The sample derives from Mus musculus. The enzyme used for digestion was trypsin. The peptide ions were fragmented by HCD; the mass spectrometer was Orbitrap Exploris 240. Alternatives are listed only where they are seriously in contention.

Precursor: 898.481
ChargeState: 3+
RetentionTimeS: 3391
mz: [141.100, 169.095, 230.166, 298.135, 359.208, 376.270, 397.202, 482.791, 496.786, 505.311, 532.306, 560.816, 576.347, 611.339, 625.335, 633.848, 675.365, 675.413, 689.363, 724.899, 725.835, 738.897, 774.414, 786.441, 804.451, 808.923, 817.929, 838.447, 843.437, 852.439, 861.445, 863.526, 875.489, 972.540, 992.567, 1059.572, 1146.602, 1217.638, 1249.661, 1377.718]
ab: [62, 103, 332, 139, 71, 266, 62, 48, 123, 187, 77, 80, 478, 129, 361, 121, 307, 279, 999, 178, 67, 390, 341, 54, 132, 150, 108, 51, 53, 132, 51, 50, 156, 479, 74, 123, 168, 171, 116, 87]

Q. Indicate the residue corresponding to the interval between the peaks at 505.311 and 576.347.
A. Taking the difference yields 71.036, in agreement with alanine (A), residue mass 71.037.

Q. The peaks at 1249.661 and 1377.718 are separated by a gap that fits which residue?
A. Gap 128.057: glutamine (Q), residue mass 128.059.

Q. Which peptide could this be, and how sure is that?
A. [TMT6plex]-EFK[TMT6plex]EAGEQVASSPAEVAEK[TMT6plex] - very high

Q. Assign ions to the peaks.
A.
  141.100 PA-CO internal
  169.095 PA internal
  230.166 intact tag
  298.135 PAE internal
  359.208 b(1)
  376.270 y(1)
  397.202 PAEV internal
  496.786 b(4) 2+
  505.311 y(2)
  532.306 b(5) 2+
  560.816 b(6) 2+
  576.347 y(3)
  625.335 b(7) 2+
  675.413 y(4)
  689.363 b(8) 2+
  738.897 b(9) 2+
  774.414 b(10) 2+
  786.441 y(5)-H2O
  804.451 y(5)
  808.923 b(11)-H2O 2+
  817.929 b(11) 2+
  852.439 b(12)-H2O 2+
  861.445 b(12) 2+
  863.526 b(3)
  875.489 y(6)
  972.540 y(7)
  992.567 b(4)
  1059.572 y(8)
  1146.602 y(9)
  1217.638 y(10)
  1249.661 b(7)
  1377.718 b(8)

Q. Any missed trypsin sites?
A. After K3; 1 in total.

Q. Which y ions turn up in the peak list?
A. y1, y2, y3, y4, y5, y6, y7, y8, y9 and y10.

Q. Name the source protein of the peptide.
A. 3-hydroxyisobutyrate dehydrogenase, mitochondrial (Hibadh, Q99L13), residues 76 to 94.

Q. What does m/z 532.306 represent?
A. The annotation at m/z 532.306 is b(5) 2+, which stands for the first 5 residues (EFKEA), charge 2+.